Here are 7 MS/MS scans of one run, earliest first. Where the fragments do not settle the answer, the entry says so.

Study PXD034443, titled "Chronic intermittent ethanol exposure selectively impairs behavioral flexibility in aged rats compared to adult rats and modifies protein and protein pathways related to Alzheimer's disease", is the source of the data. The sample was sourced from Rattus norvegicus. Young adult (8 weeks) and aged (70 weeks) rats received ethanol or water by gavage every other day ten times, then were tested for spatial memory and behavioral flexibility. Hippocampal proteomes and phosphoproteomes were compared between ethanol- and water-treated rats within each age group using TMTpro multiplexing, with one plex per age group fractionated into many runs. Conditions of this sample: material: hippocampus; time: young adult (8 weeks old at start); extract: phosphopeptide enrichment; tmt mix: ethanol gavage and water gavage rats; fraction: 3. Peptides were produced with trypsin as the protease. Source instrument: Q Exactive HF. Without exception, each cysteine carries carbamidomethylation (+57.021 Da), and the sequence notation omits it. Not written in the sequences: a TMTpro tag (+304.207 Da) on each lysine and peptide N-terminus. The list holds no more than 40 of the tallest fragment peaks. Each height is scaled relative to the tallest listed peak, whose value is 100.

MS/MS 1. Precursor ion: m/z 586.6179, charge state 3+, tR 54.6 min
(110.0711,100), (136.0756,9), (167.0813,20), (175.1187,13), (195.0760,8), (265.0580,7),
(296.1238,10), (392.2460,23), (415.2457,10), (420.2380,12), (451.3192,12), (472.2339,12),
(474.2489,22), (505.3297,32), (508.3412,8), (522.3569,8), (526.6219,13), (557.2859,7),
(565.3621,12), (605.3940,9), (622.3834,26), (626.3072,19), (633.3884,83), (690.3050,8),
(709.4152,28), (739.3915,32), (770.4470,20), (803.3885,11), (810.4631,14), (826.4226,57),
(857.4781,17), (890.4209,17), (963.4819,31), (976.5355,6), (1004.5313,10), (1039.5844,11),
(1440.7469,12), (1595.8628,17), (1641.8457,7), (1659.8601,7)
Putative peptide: SIQHSIS(+79.97)M(+15.99)PAMR
Reliability: 80%
Alternative assignments: SIQHSIS(+79.97)MPAM(+15.99)R 15%
Localization is not certain.
Protein: Tumor protein D52 (Tpd52, A0ABK0LBP7) | Neutral mass: 1756.832 Da
Explained peaks, taking the likeliest candidate: 110.0711: immonium H | 633.3884: b3 | 505.3297: b2 | 392.2460: b1 | 474.2489: y4 | 770.4470: b4 | 857.4781: b5 | 890.4209: y8-H3PO4 | 175.1187: y1 | 420.2380: b5-H2O^2+ | 803.3885: y7-H3PO4 | 1039.5844: b7-H3PO4 | 605.3940: a3 | 690.3050: y6-H3PO4 | 557.2859: y5-CH4SO

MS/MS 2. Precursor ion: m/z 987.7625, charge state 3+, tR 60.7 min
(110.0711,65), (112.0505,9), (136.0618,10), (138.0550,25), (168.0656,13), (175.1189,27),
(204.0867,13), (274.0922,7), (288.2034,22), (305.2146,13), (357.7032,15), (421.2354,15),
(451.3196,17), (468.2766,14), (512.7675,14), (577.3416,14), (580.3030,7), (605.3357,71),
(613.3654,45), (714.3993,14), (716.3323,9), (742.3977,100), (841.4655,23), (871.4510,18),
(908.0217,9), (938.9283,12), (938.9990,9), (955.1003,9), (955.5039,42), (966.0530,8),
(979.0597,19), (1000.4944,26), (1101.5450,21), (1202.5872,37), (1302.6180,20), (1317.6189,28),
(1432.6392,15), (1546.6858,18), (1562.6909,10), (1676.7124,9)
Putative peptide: YHHVNS(+79.97)YDEDDTTEEEPVEIR
Reliability: 99%
Monoisotopic mass: 2960.2674 Da | Neutral mass: 2960.266 Da
Explained peaks: 742.3977: b3 | 605.3357: b2 | 110.0711: immonium H | 613.3654: y5 | 955.5039: b5 | 1202.5872: y10 | 1317.6189: y11 | 175.1189: y1 | 1000.4944: y8 | 841.4655: b4 | 288.2034: y2 | 1101.5450: y9 | 1302.6180: b8-H3PO4 | 1546.6858: b10-H3PO4 | 871.4510: y7 | 1432.6392: y12 | 421.2354: b4^2+ | 577.3416: a2 | 714.3993: a3 | 468.2766: b1 | 512.7675: b6-H3PO4^2+ | 305.2146: cleaved tag | 1676.7124: y14 | 716.3323: b9-H3PO4^2+ | 955.1003: prec-H3PO4^3+

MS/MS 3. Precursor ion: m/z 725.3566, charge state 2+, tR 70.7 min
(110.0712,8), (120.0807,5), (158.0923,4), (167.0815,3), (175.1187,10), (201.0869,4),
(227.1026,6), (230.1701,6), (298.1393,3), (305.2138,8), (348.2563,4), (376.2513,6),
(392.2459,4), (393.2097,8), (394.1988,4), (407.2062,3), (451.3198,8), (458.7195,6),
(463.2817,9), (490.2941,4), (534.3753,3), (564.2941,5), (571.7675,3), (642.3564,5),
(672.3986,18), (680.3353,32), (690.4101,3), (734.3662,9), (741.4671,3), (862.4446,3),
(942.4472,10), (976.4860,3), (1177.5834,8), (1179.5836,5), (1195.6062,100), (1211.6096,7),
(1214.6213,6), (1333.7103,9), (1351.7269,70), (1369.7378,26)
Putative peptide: ANLS(+79.97)PSSSFR
Reliability: 85%
Monoisotopic mass: 1448.6985 Da | Protein: Rho guanine nucleotide exchange factor 19 (Arhgef19, D4A646) | Neutral mass: 1448.699 Da
Explained peaks: 680.3353: y6 | 672.3986: b4-H3PO4 | 175.1187: y1 | 305.2138: cleaved tag | 376.2513: b1 | 120.0807: immonium F | 158.0923: y1-NH3 | 490.2941: b2 | 348.2563: a1 | 862.4446: y8-H3PO4 | 976.4860: y9-H3PO4

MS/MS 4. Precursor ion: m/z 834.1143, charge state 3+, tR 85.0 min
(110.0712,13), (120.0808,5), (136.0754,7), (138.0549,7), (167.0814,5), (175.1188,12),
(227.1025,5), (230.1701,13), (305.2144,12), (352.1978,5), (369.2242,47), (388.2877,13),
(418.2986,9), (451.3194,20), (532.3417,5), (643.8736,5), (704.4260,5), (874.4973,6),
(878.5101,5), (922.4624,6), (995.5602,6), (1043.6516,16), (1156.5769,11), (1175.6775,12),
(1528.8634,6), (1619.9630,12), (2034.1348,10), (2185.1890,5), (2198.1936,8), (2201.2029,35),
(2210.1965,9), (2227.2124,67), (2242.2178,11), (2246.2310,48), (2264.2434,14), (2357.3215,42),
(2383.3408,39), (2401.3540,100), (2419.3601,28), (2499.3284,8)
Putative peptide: LNATTS(+79.97)LEQDKIEPPR
Reliability: 60%
Alternative assignments: LNATT(+79.97)SLEQDKIEPPR 35%
Localization is not certain.
Protein: Wolframin ER transmembrane glycoprotein (Wfs1, E9PT53) | Neutral mass: 2499.321 Da
Explained peaks, taking the likeliest candidate: 369.2242: y3 | 1043.6516: y6 | 305.2144: cleaved tag | 175.1188: y1 | 2034.1348: b13-H3PO4 | 418.2986: b1 | 874.4973: b6-H3PO4 | 1528.8634: y10 | 532.3417: b2 | 704.4260: b4 | 643.8736: y8^2+ | 352.1978: y3-NH3

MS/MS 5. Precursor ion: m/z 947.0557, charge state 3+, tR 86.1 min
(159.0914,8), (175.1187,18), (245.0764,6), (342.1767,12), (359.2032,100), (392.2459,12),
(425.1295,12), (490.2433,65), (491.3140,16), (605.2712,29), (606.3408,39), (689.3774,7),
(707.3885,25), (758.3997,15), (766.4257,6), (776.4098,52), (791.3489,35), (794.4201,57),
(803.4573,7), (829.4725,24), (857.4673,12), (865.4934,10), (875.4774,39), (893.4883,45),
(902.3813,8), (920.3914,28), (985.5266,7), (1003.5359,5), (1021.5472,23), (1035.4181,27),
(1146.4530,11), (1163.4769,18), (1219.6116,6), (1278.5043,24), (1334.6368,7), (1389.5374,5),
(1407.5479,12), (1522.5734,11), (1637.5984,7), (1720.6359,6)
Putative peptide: SVDTSVQT(+79.97)DDEDQDEWDMPSR
Reliability: 99%
Monoisotopic mass: 2838.1500 Da | Protein: Protein piccolo (Pclo, Q9JKS6) | Neutral mass: 2838.145 Da
Explained peaks: 359.2032: y3 | 490.2433: y4 | 794.4201: b5 | 776.4098: b5-H2O | 893.4883: b6 | 606.3408: b3 | 875.4774: b6-H2O | 791.3489: y6 | 605.2712: y5 | 920.3914: y7 | 1035.4181: y8 | 707.3885: b4 | 1278.5043: y10 | 1021.5472: b7 | 175.1187: y1 | 1163.4769: y9 | 491.3140: b2 | 1407.5479: y11 | 342.1767: y3-NH3 | 392.2459: b1 | 1146.4530: y9-NH3 | 1522.5734: y12 | 865.4934: a6 | 902.3813: y7-H2O | 159.0914: immonium W | 689.3774: b4-H2O | 1334.6368: b10-H3PO4 | 1637.5984: y13 | 766.4257: a5 | 245.0764: DE internal | 1720.6359: y14-H3PO4 | 1219.6116: b9-H3PO4 | 1389.5374: y11-H2O | 1003.5359: b7-H2O

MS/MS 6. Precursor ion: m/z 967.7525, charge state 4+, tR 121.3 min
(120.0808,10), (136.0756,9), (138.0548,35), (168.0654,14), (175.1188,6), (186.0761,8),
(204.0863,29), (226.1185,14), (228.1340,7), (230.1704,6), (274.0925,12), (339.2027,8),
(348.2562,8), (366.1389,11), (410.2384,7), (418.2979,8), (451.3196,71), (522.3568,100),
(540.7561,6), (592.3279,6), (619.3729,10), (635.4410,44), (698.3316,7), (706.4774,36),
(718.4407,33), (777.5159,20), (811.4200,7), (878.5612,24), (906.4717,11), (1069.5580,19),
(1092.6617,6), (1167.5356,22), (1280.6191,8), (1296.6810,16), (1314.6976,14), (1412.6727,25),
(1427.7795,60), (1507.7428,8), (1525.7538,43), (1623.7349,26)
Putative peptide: LSNVS(+79.97)SSGS(+79.97)INLLESPQLATLAEDVTAALAK
Reliability: 20%
Alternative assignments: LSNVS(+79.97)S(+79.97)SGSINLLESPQLATLAEDVTAALAK 20%; LSNVS(+79.97)SS(+79.97)GSINLLESPQLATLAEDVTAALAK 20%; LSNVSS(+79.97)SGS(+79.97)INLLESPQLATLAEDVTAALAK 15%
Localization is not certain.
Neutral mass: 3866.981 Da
Explained peaks, taking the likeliest candidate: 522.3568: y2 | 451.3196: y1 | 635.4410: y3 | 1525.7538: b12-H3PO4 | 706.4774: y4 | 718.4407: b4 | 1623.7349: b12 | 1412.6727: b11-H3PO4 | 878.5612: y6 | 777.5159: y5 | 226.1185: PQ internal | 619.3729: b3 | 418.2979: b1 | 339.2027: PQL internal | 228.1340: IN internal | 410.2384: PQLA internal | 1092.6617: y8

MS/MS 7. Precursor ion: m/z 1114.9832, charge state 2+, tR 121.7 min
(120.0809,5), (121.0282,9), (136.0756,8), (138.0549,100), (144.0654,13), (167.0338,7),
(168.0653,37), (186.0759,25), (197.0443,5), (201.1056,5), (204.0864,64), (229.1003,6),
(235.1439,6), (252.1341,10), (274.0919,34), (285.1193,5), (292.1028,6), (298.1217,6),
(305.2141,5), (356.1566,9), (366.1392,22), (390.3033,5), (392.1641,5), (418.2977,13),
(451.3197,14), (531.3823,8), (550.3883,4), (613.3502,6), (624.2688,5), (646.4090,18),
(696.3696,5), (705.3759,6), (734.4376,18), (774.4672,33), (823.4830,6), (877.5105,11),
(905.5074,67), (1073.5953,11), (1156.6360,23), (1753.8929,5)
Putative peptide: ILDQMPAT(+79.97)PSS(+79.97)PMYVD
Reliability: 85%
Alternative assignments: ILDQMPAT(+79.97)PS(+79.97)SPMYVD 10%
Localization is not certain.
Monoisotopic mass: 2227.9508 Da | Protein: mitogen-activated protein kinase kinase (Map2k4, A0ABK0L269) | Neutral mass: 2227.952 Da
Explained peaks, taking the likeliest candidate: 905.5074: b5 | 774.4672: b4 | 1156.6360: b8-H3PO4 | 646.4090: b3 | 418.2977: b1 | 877.5105: a5 | 1073.5953: b7 | 531.3823: b2 | 136.0756: immonium Y | 624.2688: y5 | 305.2141: cleaved tag | 390.3033: a1 | 392.1641: PMY internal